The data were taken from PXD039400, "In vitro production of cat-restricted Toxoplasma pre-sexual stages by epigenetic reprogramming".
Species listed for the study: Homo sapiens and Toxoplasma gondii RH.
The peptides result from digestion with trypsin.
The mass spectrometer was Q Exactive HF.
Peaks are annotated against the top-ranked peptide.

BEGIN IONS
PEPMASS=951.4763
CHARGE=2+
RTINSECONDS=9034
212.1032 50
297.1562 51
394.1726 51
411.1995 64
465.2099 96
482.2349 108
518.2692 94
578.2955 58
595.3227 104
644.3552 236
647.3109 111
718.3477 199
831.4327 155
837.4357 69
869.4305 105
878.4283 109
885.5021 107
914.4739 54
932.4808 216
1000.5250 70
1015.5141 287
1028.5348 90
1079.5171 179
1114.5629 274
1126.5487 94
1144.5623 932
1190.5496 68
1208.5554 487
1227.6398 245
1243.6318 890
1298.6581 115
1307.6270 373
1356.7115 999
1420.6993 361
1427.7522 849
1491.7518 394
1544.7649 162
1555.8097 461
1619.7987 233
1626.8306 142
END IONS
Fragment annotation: b2 (212.1032) | PAQ internal (297.1562) | b4-NH3 (394.1726) | b4 (411.1995) | b5-NH3 (465.2099) | b5 (482.2349) | y4 (518.2692) | b6-NH3 (578.2955) | b6 (595.3227) | y5 (647.3109) | y6 (718.3477) | y7 (831.4327) | y8-H2O (914.4739) | y8 (932.4808) | y9-CH4SO (1015.5141) | y9 (1079.5171) | y10-CH4SO (1144.5623) | y10-H2O (1190.5496) | y10 (1208.5554) | y11-CH4SO (1243.6318) | y11 (1307.6270) | y12-CH4SO (1356.7115) | y12 (1420.6993) | y13-CH4SO (1427.7522) | y13 (1491.7518) | y14-CH4SO (1555.8097) | y14 (1619.7987)
Putative peptide: NPAQALVEM[Oxidation]TLAEQQSR
Estimated probability: 0.99
Theoretical neutral mass: 1900.9313 Da | Cleavages seen: 12 of 16 | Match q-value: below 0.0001 | Protein: Serine-threonine phosophatase 2C (BN1205_023920, A0A0F7UXX2)
Probably co-isolated: EVQGMEINDLQPMQIR (2+, m/z 950.98): y5 (644.3552) | y7 (885.5021) | y8 (1000.5250) | y9 (1114.5629) | y13 (1544.7649)